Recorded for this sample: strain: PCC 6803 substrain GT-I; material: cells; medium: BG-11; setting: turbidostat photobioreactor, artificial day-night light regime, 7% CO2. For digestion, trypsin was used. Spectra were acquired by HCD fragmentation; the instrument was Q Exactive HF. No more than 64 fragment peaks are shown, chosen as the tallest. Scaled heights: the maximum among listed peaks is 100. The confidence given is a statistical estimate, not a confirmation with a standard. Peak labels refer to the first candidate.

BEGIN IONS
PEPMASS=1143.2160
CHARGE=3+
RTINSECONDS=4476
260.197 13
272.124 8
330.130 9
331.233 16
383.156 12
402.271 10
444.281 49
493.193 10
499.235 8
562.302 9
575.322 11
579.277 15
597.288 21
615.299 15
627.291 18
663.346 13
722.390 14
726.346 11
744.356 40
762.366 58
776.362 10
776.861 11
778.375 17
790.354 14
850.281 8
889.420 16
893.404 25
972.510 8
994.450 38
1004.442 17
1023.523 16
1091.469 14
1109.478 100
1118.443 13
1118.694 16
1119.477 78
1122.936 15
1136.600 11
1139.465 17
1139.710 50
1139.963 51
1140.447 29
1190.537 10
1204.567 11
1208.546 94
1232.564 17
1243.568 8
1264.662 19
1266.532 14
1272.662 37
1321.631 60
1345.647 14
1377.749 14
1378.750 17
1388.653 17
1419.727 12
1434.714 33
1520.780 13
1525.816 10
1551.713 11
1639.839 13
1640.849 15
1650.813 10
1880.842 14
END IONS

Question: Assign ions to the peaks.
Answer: 260.197 is y2 +IK; 331.233 is y3 +A; 402.271 is y4 +A; 562.302 is y5 +C[Carbamidomethyl]; 663.346 is y6 +T; 778.375 is y7 +D; 893.404 is y8 +D; 994.450 is y9 +T; 1109.478 is y10 +D; 1208.546 is y11 +V; 1321.631 is y12 +L; 1434.714 is y13 +L; 615.299 is b6; 762.366 is b7 +F; 972.510 is b9 +PL; 1388.653 is b12 +C[Carbamidomethyl]QQ; 1551.713 is b13 +Y; 1880.842 is b16 +VDD; 1091.469 is y10-H2O; 1190.537 is y11-H2O; 383.156 is b4-H2O; 597.288 is b6-H2O; 744.356 is b7-H2O; 1243.568 is b11-NH3; 272.124 is VGD internal; 330.130 is VDD internal; 493.193 is YVDD internal; 499.235 is PLC[Carbamidomethyl]Q internal; 627.291 is PLC[Carbamidomethyl]QQ internal; 790.354 is PLC[Carbamidomethyl]QQY internal

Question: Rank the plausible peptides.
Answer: EVGDLTFPLC[Carbamidomethyl]QQYVDDILLVDTDDTC[Carbamidomethyl]AAIK
P(correct): 99%